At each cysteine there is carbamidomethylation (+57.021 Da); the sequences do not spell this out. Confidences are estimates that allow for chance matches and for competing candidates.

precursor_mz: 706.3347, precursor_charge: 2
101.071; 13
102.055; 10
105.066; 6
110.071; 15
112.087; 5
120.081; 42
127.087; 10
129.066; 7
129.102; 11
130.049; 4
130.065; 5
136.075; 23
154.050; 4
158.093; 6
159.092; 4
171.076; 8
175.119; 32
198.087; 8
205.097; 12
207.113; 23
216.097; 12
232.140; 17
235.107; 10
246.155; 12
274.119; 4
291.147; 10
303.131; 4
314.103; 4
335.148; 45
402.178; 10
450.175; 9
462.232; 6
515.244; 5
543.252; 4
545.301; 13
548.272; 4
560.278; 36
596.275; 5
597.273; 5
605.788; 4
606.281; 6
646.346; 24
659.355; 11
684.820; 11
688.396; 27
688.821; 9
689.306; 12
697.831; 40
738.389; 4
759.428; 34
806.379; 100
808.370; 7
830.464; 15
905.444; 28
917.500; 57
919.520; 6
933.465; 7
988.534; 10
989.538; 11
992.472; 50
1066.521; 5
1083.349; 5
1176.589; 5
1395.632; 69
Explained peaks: 175.119 y1 +R, 335.148 y2 +C, 450.175 y3 +D, 806.379 y7, 905.444 y8 +V, 992.472 y9 +S, 205.097 b2 +FG, 606.281 b6, 158.093 y1-NH3, 689.306 y6-H2O, 274.119 b3-H2O, 402.178 b4-H2O, 697.831 precursor-NH3(2+), 303.131 internal SQS, 101.071 immonium Q, 112.087 immonium R-NH3, 120.081 immonium F
First choice: FGSQSVVGSIDCR
Posterior probability: 99%
Modified residues: only the fixed ones; Molecular formula: C58H94N18O21S; Calculated monoisotopic mass: 1410.6562 Da; Protein match: Putative imidazole glycerol phosphate synthase subunit hisF2 (hisF2, P72139); Position in protein: 120-132; Organism: Pseudomonas aeruginosa

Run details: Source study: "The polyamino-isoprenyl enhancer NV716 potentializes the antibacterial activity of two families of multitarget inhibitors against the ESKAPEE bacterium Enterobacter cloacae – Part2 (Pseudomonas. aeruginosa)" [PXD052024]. This sample is of Pseudomonas aeruginosa BWHPSA046 origin. The sample: strain: PAO1; material: total cell lysate; extract: streptavidin enrichment of desthiobiotin-clicked proteins. Proteins were cut into peptides with trypsin. Recorded on Q Exactive Plus. Fragments with a clear isotope pattern were recalculated as singly charged ions.